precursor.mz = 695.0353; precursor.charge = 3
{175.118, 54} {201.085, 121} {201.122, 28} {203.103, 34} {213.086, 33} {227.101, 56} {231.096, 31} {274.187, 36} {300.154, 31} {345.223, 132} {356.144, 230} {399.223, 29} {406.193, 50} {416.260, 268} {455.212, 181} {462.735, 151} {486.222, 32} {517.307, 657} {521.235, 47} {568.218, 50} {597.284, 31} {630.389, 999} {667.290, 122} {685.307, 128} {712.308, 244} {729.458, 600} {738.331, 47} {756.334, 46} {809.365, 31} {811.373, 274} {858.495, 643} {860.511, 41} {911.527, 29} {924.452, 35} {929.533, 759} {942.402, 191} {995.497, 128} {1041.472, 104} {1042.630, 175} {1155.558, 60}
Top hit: ETPEEVAADVLAEVITAAVR
Match probability: 99%
Mods: none; Chemical formula: C90H151N23O33; Error: -0.2 ppm; Explained intensity: 84%; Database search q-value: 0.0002; From protein: A-kinase anchor protein 8 (AKAP8, O43823); Residues: 568-587; Taxon: Homo sapiens; Measured neutral mass: 2082.084 Da
Peak assignments:
{175.118, 54}[y1] {201.085, 121}[int(AE)] {201.122, 28}[?] {203.103, 34}[a2] {213.086, 33}[b2-H2O] {227.101, 56}[int(PE)] {231.096, 31}[b2] {274.187, 36}[y2] {300.154, 31}[a3] {345.223, 132}[y3] {356.144, 230}[int(PEE)] {399.223, 29}[int(ADVL)] {406.193, 50}[?] {416.260, 268}[y4] {455.212, 181}[int(PEEV)] {462.735, 151}[?] {486.222, 32}[?] {517.307, 657}[y5] {521.235, 47}[?] {568.218, 50}[b5-H2O] {597.284, 31}[int(PEEVAA)] {630.389, 999}[y6] {667.290, 122}[b6-H2O] {685.307, 128}[b6] {712.308, 244}[?] {729.458, 600}[y7] {738.331, 47}[b7-H2O] {756.334, 46}[b7] {809.365, 31}[b8-H2O] {811.373, 274}[?] {858.495, 643}[y8] {860.511, 41}[?] {911.527, 29}[y9-H2O] {924.452, 35}[?] {929.533, 759}[y9] {942.402, 191}[b9] {995.497, 128}[?] {1041.472, 104}[b10] {1042.630, 175}[y10] {1155.558, 60}[?]

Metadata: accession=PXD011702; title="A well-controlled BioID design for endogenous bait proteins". The sample analysed here came from Homo sapiens. Conditions of this sample: strain: HCT116; material: cells; treatment: doxorubicin and biotin; dose: doxorubicin 1 µM; biotin 50 µM; time: 24 h; medium: McCoy's 5A with dialyzed FBS; extract: streptavidin enrichment of biotinylated proteins. The protease used was trypsin. Spectrometer: Q Exactive. Charge deconvolution was applied to those fragments whose charge was readable.